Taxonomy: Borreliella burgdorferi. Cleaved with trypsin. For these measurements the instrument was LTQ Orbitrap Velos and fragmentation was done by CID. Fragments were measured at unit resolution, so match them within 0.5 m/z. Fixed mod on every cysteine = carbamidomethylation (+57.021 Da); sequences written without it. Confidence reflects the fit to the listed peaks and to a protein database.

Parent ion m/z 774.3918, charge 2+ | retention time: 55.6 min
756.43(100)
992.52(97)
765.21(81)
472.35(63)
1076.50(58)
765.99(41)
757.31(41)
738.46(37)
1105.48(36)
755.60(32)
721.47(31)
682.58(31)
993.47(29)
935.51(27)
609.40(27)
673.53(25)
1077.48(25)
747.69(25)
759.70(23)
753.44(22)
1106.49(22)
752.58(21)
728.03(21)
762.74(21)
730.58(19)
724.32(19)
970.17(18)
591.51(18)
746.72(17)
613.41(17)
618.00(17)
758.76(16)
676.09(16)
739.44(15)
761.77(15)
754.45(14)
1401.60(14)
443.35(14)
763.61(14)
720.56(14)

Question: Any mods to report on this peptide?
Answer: None to report.

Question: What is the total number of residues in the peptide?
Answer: The peptide has 13 residues.

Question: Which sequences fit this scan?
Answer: {"AIEELGYYHPVEK": "99%"}

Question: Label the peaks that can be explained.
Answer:
472.35: y4
609.40: y5 +H
935.51: y7 +YY
992.52: y8 +G
1105.48: y9 +L
618.00: y10^2 +E
682.58: y11^2 +E
443.35: b4
613.41: b6 +LG
1076.50: b9 +YYH
1401.60: b12 +PVE
673.53: y11-18^2
765.21: precursor-18^2
993.47: y8 M+1
1077.48: b9 M+1
1106.49: y9 M+1

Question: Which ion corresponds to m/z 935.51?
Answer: The peak at m/z 935.51 comes from y7, that is, the last 7 residues (YYHPVEK), charge 1+.

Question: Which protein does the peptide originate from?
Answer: Small ribosomal subunit protein bS16 (rpsP, O51638), residues 33 to 45.

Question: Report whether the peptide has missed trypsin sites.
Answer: Missed cleavages: none.